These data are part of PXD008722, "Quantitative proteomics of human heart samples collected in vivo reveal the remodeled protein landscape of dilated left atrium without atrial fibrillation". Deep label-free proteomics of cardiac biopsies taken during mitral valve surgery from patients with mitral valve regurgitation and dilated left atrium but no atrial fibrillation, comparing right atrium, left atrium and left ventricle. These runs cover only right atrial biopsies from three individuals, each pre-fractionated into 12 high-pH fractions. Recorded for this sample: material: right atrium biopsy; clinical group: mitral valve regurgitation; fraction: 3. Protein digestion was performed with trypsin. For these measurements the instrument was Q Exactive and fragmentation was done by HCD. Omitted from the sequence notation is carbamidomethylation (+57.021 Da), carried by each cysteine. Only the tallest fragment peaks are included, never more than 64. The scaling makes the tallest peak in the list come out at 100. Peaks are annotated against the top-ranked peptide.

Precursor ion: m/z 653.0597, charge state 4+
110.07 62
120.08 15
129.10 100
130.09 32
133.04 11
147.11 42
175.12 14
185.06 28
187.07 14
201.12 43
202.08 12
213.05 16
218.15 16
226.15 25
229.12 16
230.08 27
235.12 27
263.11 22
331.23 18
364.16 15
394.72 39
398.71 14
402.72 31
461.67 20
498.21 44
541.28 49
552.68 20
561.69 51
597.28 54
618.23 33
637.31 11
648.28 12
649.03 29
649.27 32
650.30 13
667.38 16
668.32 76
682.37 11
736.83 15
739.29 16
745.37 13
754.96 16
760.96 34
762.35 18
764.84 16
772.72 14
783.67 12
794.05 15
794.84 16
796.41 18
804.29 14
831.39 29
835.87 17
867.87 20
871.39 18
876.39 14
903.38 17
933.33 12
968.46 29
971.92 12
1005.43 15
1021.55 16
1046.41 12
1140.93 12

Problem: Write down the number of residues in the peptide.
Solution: A total of 22 residues.

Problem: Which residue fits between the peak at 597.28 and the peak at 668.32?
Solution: The match is alanine (A): gap 71.04, residue mass 71.04.

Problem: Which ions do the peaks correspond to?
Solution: y1 +R = 175.12, y3 +YC = 498.21, y4 +V = 597.28, y5 +A = 668.32, y6 +K = 796.41, y6++ = 398.71, y8 +GD = 968.46, y9++ +L = 541.28, y12++ +M[Oxidation]ED = 736.83, y14++ +FD = 867.87, y16++ +HA = 971.92, y16+++ = 648.28, y20+++ = 794.05, b2 +DN = 230.08, b6 = 667.38, b7++ +H = 402.72, b13++ = 764.84, y14-CH4SO++ = 835.87, b2-NH3 = 213.05, a2 = 202.08, H immonium = 110.07, F immonium = 120.08, C(cam) immonium = 133.04

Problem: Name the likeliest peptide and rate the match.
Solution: DNPKIVHAFDM[Oxidation]EDLGDKAVYCR
Est. probability: 99%
Next best: none found

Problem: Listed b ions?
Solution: b2, b6, b7 and b13.

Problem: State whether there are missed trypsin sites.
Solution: The missed-cleavage count is 2, with no cut after K4 and K17.

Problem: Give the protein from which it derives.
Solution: CDGSH iron-sulfur domain-containing protein 1 (CISD1, Q9NZ45), residues 52 to 73.

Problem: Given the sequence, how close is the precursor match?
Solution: Since the calculated m/z is 653.0585, the error works out to +1.8 ppm.